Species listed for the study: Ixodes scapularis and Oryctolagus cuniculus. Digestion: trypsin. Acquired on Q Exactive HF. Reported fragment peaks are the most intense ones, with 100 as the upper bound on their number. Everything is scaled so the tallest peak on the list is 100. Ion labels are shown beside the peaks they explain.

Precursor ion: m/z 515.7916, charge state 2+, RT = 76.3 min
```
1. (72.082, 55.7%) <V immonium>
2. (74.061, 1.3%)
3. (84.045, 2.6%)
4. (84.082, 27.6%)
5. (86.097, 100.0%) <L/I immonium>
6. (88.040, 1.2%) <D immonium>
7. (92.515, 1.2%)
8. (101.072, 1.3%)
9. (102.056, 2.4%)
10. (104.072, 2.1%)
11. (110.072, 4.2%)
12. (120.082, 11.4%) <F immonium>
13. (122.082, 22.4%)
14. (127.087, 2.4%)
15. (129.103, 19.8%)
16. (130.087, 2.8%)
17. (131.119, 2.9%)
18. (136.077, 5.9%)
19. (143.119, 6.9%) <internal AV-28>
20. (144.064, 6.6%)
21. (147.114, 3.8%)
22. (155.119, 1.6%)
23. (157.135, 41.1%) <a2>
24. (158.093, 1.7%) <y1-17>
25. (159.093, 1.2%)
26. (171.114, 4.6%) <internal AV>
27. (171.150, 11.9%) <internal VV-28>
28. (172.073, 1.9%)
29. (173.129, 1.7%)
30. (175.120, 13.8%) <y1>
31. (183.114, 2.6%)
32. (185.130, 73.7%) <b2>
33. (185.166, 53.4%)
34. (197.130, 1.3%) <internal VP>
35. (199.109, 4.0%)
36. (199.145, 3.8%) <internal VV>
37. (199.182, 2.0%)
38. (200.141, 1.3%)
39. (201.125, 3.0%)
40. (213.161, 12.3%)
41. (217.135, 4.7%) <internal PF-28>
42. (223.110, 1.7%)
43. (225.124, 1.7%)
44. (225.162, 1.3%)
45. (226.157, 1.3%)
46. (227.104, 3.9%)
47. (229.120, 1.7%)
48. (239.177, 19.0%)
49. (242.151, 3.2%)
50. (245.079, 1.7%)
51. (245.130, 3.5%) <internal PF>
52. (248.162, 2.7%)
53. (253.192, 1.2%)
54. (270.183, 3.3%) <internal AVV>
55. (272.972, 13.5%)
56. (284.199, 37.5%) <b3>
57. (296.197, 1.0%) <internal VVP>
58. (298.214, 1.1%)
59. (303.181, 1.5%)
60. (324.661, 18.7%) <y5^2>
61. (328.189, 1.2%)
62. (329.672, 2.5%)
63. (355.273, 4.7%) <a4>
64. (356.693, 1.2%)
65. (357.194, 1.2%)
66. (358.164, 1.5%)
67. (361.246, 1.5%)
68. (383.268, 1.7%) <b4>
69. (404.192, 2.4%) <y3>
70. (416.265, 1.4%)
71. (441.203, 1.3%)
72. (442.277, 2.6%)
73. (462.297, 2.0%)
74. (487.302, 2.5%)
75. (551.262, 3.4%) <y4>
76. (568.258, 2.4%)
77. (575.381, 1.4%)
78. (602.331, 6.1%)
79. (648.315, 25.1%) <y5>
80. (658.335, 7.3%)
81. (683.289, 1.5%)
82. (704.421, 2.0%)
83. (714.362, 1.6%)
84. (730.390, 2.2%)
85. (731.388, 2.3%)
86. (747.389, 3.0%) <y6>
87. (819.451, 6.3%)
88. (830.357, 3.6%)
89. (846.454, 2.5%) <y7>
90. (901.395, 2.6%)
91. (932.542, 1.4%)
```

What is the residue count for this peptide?
9 residues in total.

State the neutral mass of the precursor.
By the relation M = (m/z − 1.00728) × 2, M is 1029.569 Da.

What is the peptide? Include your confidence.
- IAVVPFNDR (99%)
Probable second peptide in the scan: VLDELTLTK/2 at m/z 516.31, with y1 at 147.114, b2 at 213.161, y2 at 248.162, b3 at 328.189, y3 at 361.246, y4 at 462.297, y5 at 575.381, y6 at 704.421, y7 at 819.451, y8 at 932.542